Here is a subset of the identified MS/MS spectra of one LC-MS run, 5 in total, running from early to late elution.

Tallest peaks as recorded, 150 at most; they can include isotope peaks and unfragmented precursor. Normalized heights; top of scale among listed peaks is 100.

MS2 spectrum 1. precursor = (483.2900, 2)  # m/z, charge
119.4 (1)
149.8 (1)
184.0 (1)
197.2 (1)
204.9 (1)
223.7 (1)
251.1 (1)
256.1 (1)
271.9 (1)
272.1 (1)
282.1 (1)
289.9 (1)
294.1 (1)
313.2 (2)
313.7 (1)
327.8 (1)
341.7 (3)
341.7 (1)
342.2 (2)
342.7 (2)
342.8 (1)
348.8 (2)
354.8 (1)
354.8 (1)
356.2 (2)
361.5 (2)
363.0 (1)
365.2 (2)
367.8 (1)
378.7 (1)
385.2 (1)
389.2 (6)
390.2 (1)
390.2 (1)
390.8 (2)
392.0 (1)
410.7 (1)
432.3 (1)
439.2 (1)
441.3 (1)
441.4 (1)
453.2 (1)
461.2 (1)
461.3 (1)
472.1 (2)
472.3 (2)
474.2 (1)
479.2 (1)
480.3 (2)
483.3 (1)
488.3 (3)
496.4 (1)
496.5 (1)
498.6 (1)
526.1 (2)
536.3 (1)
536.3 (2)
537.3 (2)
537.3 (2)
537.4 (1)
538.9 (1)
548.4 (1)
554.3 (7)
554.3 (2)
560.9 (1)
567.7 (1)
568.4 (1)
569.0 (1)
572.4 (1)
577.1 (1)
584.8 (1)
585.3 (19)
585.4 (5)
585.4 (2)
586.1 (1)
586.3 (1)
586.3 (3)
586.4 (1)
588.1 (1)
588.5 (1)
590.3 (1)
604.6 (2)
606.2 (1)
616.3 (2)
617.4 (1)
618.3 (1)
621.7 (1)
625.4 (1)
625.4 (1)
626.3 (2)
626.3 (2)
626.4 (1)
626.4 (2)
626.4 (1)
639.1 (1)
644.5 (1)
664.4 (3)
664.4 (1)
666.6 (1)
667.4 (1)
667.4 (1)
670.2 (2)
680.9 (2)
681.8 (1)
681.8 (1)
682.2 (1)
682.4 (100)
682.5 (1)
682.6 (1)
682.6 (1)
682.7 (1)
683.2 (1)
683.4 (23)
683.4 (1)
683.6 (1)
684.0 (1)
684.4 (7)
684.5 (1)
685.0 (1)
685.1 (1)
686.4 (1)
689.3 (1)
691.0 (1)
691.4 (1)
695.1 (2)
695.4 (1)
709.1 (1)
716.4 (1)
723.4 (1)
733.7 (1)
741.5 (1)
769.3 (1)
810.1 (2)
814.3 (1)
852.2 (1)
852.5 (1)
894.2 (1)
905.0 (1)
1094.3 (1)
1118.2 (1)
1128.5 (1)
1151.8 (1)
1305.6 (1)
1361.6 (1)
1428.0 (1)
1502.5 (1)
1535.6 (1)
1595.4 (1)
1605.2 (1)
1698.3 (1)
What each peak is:
341.7 y5²⁺
389.2 y2
390.2 y2+i
488.3 y3
585.3 y4
664.4 y5-H2O
682.4 y5
Shortlist: {"(ac)-AGIPPVK(gg)K": 0.85, "(ac)-AGIPPVKK(gg)": 0.10}

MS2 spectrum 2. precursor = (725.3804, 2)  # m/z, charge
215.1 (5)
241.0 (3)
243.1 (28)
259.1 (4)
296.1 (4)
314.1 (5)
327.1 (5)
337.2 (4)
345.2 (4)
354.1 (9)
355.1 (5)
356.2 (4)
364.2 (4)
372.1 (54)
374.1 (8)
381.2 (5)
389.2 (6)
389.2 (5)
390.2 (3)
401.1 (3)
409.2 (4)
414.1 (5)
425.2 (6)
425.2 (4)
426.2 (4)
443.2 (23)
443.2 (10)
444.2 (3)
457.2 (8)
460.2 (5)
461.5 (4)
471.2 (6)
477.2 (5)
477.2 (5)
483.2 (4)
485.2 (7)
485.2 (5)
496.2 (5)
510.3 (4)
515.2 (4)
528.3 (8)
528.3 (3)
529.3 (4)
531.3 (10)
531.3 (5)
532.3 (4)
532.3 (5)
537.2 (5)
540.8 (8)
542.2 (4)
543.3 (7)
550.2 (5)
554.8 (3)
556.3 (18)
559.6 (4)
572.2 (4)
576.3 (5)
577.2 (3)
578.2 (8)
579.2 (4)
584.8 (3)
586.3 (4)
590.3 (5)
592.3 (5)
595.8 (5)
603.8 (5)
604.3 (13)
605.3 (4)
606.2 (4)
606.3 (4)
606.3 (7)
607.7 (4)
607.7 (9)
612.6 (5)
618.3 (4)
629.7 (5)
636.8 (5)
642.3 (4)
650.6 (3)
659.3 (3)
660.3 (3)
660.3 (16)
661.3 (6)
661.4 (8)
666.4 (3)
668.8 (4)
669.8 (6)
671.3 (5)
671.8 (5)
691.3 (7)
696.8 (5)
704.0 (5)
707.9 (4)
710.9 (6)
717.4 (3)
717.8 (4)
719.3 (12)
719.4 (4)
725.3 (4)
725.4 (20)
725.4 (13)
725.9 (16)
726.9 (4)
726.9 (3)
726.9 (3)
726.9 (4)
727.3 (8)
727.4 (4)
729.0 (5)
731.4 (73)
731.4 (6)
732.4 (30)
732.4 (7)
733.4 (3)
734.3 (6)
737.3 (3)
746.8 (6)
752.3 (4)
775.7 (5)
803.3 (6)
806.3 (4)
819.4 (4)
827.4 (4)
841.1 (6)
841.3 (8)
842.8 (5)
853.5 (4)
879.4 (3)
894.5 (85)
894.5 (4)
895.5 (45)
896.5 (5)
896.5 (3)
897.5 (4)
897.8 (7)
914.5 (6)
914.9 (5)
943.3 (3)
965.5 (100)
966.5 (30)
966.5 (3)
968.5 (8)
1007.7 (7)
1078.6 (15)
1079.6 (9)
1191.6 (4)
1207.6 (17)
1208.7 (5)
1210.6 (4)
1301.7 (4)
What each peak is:
215.1 a2
243.1 b2
354.1 b3-H2O
372.1 b3
389.2 y2
443.2 y3-NH3
457.2 a4
460.2 y3
485.2 b4
528.3 a5
531.3 y4
556.3 b5
604.3 y10²⁺
642.3 y5-H2O
660.3 y5
661.3 y5+i
719.3 b6
731.4 y6
894.5 y7
965.5 y8
966.5 y8+i
1078.6 y9
1079.6 y9+i
1207.6 y10
1208.7 y10+i
Shortlist: {"IEELAYAEAAK(gg)K": 0.95}

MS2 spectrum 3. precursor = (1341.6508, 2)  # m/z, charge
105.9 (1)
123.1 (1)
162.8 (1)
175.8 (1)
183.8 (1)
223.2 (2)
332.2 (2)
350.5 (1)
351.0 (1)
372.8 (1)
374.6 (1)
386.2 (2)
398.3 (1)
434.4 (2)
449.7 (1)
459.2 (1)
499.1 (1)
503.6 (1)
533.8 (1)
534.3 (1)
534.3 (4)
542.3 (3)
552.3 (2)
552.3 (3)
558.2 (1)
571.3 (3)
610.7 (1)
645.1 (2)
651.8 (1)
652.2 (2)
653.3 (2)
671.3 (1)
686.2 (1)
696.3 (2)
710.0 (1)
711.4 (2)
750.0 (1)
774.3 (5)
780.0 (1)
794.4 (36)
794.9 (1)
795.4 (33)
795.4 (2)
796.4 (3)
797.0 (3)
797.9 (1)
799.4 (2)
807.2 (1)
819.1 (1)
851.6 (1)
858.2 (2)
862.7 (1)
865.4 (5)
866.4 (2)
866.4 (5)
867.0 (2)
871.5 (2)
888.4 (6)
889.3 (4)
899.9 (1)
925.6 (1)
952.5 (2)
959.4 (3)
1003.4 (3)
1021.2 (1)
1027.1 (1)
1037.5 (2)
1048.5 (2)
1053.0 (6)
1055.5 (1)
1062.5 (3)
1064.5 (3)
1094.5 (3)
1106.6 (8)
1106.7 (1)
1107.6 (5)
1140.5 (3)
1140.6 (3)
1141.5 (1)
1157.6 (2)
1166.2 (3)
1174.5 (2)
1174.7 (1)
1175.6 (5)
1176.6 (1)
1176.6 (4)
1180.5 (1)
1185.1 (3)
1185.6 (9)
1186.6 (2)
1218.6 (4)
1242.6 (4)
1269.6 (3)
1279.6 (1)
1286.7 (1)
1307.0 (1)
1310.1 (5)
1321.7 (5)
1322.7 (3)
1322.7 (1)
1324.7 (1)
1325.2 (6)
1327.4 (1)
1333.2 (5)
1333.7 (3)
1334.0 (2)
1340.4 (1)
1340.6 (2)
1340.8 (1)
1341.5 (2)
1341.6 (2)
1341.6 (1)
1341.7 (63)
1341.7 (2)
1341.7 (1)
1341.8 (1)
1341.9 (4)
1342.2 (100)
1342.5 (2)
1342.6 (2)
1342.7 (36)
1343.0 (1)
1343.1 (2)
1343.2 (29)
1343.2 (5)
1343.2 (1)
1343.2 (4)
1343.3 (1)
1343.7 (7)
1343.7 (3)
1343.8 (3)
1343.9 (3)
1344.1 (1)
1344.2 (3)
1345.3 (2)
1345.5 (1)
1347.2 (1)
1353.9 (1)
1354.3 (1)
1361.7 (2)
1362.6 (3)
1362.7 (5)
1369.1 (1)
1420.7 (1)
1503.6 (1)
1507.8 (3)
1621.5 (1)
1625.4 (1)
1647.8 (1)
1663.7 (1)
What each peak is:
332.2 y3
534.3 y5
542.3 a6
552.3 b6-H2O
711.4 b8-NH3
794.4 y7
865.4 y8
866.4 y8+i
871.5 b9-NH3
888.4 b9
889.3 b9+i
1062.5 b11
1106.6 y11
1157.6 b12-H2O
1175.6 b12
1176.6 b12+i
1185.6 y24²⁺
1321.7 y14
1322.7 y14+i
1343.7 b13-H2O
1361.7 b13
1507.8 y15
1647.8 b17
Shortlist: {"TVIANATGC(cam)SSIWGGTAGLAPYTTNAK": 0.90}

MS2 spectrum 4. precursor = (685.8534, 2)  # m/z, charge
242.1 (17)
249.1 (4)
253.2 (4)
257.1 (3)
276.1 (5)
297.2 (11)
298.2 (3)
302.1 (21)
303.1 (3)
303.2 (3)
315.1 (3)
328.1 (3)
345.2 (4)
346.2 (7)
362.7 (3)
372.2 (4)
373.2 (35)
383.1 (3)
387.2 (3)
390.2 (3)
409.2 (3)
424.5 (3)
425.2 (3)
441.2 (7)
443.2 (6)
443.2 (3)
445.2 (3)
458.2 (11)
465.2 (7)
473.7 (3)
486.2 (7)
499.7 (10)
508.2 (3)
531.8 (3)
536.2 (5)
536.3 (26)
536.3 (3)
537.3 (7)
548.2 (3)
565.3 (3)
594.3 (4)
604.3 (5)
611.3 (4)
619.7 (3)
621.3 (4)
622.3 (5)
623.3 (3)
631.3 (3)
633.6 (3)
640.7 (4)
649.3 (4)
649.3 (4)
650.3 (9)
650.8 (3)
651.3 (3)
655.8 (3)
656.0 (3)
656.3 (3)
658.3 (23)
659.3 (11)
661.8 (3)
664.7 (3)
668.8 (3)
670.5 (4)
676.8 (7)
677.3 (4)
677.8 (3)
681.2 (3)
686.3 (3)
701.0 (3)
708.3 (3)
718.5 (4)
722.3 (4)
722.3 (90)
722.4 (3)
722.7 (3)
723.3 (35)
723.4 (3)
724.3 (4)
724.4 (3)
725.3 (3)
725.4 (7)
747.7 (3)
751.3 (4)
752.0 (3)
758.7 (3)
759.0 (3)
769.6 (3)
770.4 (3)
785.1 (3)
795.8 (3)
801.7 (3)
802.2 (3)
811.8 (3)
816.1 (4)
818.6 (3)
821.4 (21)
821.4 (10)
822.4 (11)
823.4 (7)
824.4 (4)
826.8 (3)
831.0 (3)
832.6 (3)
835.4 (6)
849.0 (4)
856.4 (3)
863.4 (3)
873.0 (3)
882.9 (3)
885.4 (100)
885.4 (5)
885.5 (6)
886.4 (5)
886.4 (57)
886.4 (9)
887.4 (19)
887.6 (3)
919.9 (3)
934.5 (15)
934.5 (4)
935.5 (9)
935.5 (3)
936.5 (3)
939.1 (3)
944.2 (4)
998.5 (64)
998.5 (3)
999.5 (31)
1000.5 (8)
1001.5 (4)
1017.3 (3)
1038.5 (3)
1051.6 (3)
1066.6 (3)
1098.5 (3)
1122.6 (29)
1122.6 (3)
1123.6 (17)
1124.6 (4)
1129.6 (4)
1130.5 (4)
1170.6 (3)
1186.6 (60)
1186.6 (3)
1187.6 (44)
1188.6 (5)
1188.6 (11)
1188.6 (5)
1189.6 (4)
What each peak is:
242.1 b3
276.1 y2
345.2 a4
372.2 y3-NH3
373.2 b4
458.2 a5
486.2 b5
499.7 y7²⁺
536.3 y4
631.3 b6-H2O
649.3 b6
650.3 y10²⁺
722.3 y5
835.4 b7
885.4 y6
998.5 y7
1129.6 y8
1186.6 y9
Shortlist: {"AIGMLYWM(ox)LTR": 0.99}

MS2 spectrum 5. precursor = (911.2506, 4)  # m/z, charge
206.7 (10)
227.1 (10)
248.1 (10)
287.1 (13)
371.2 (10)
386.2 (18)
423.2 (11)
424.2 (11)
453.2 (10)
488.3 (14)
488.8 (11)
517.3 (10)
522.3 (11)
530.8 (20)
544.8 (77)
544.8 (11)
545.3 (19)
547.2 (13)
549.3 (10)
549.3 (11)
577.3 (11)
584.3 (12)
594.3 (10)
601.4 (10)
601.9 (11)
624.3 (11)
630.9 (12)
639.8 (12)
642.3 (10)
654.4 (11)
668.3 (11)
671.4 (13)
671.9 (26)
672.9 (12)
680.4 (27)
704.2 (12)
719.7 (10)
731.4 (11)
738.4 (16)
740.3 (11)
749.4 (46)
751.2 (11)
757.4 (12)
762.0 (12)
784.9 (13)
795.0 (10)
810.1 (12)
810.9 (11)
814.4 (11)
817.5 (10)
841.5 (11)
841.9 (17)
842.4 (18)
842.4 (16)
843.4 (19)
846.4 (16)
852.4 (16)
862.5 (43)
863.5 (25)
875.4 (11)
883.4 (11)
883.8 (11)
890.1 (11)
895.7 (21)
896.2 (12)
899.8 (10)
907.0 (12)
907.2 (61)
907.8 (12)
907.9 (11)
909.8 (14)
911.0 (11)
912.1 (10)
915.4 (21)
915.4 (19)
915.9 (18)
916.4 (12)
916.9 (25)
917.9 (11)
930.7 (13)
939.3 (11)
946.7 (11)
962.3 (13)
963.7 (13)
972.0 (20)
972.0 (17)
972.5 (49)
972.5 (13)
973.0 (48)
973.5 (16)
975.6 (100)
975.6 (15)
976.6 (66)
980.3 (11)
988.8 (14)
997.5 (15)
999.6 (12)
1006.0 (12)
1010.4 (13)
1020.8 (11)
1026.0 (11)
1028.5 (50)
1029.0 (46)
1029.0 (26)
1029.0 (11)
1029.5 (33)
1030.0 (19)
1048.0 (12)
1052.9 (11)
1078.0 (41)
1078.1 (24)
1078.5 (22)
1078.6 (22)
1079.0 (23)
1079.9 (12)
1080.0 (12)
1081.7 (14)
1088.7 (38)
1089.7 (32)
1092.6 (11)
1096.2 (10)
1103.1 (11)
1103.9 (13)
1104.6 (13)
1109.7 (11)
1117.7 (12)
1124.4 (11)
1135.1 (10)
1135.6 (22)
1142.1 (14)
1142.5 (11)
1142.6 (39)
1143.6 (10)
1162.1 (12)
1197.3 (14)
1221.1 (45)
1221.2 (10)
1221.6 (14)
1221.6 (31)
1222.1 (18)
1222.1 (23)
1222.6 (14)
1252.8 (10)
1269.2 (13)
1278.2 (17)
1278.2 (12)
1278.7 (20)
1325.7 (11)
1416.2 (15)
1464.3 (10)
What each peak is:
522.3 y5
544.8 b10²⁺
549.3 b5
731.4 b7-H2O
749.4 b7
841.9 y17²⁺
862.5 b8
907.2 b17²⁺
915.4 y18²⁺
972.5 y19²⁺
975.6 b9
1028.5 y20²⁺
1078.0 y21²⁺
1088.7 b10
1089.7 b10+i
1142.6 y22²⁺
1221.1 y24²⁺
Shortlist: {"LVHAQSILLILGTQVLLM(ox)GAAEAYRTGNGLGNFGK": 0.90}

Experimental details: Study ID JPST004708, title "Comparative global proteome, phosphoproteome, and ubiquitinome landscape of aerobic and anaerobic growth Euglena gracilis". Source species: Euglena gracilis. Experimental condition: strain: NIES-48; material: cells; treatment: anaerobic (sealed, dark, no shaking, 2 days); medium: nitrogen-free modified Cramer-Myers medium pH 3.5; extract: K-epsilon-GG ubiquitin remnant peptide enrichment; method: timsTOF HT, 60 min gradient, DDA. Protein digestion was performed with trypsin. Fragments were measured at unit resolution, so match them within 0.5 m/z.